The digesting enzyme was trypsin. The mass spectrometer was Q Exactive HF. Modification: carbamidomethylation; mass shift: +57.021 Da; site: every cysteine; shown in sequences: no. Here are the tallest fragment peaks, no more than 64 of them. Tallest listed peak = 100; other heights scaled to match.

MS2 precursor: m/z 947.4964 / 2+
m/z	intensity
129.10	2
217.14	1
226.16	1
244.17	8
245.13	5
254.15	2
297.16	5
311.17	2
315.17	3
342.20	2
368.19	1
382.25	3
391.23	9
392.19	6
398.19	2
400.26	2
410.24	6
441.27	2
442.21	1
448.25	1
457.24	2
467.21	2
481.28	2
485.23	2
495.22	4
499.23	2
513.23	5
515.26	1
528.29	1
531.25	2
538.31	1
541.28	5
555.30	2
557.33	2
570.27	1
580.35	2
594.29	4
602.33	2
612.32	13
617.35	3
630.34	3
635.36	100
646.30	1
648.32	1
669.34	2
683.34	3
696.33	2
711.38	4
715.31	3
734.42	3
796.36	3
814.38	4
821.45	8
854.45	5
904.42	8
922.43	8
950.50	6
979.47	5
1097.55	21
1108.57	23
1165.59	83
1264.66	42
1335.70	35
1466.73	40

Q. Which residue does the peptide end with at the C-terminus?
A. Residue: lysine (K).

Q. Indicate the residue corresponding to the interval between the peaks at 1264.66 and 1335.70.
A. The gap equals 71.04 and corresponds to alanine (A), which has a residue mass of 71.04.

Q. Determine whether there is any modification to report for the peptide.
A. Modifications to report: none.

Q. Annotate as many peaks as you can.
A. y2 = 244.17, y3 = 391.23, y4 = 538.31, y5 = 635.36, y6 = 734.42, y7 = 821.45, y8 = 950.50, y10 = 1108.57, y11 = 1165.59, y12 = 1264.66, y13 = 1335.70, y14 = 1466.73, b4 = 315.17, y2-H2O = 226.16, b4-H2O = 297.16, b5-H2O = 410.24, b6-H2O = 541.28, b7-H2O = 612.32, b8-H2O = 711.38, a2 = 129.10, internal PF-CO = 217.14, internal PF = 245.13

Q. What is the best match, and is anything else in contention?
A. GVGTIMAVGGTESVPFFPK
Confidence in the match: firm

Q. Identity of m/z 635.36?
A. m/z 635.36 is identified as y5, representing the last 5 residues (PFFPK), charge 1+.